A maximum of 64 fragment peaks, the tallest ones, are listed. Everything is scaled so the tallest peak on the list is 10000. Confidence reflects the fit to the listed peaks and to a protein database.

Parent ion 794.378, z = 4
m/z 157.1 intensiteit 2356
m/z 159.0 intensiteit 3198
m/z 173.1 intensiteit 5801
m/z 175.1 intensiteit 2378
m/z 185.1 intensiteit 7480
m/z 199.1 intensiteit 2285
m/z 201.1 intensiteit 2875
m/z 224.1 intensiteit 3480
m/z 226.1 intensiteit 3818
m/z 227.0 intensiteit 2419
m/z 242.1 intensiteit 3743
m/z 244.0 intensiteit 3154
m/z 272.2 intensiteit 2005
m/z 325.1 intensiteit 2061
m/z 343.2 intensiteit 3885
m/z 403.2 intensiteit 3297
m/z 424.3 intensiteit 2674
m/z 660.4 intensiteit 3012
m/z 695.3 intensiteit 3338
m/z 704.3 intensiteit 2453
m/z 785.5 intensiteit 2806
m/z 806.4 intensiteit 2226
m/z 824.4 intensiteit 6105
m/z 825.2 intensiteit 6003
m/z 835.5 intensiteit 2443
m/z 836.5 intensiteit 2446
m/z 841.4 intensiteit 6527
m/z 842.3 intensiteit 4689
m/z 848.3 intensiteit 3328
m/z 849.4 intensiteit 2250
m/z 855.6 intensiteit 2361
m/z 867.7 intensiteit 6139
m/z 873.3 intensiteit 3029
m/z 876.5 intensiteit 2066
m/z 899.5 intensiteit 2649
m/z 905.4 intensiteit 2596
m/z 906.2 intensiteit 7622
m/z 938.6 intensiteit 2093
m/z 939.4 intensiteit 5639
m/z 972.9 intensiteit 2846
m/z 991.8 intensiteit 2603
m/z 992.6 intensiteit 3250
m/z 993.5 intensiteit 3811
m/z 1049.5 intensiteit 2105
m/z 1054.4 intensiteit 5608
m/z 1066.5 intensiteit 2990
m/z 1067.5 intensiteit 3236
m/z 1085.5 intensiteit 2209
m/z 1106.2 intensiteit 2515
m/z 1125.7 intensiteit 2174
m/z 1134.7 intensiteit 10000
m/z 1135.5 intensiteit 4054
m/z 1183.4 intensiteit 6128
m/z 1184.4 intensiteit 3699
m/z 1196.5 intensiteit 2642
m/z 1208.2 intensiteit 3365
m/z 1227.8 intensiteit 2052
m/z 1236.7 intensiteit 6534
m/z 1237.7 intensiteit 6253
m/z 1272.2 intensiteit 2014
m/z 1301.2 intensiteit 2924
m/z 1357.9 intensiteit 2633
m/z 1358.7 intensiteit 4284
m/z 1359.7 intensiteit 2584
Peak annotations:
185.1 → y1 +R[+10.0083]
403.2 → y3 +AF
695.3 → y5 +YE
824.4 → y6 +E
939.4 → y7 +D
1054.4 → y8 +D
1183.4 → y9 +E
660.4 → y10 2+ +K[+8.0142]
704.3 → y11 2+ +S
1106.2 → y18 2+
1134.7 → y19 2+ +G
1208.2 → y20 2+ +F
1236.7 → y21 2+ +G
1272.2 → y22 2+ +A
867.7 → y23 3+ +G
159.0 → b2 +GT
806.4 → y6-H2O
1125.7 → y19-H2O 2+
1227.8 → y21-H2O 2+
242.1 → b3-H2O
343.2 → b4-H2O
1049.5 → y17 2+ or a12
1184.4 → y9 isotope
Hits:
1. GTTTVDGAGFGIDR[+10.0083]PAELSK[+8.0142]EDDEYEAFR[+10.0083] (confidence 0.99)
Elemental formula: C117[13C]18H204N26[15N]10O51; Intensity explained: 42%; Bonds covered: 16 of 28; Species: Homo sapiens; Order not fixed by the main ion series: G1-T2, T3-D6, I12-L18, Y25-E26, A27-F28

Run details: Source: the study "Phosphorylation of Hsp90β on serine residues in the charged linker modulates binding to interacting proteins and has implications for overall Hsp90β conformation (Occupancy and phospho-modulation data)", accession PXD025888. The sample originates from Homo sapiens. Acquired on Orbitrap Fusion. Fragment tolerance: 0.5 m/z.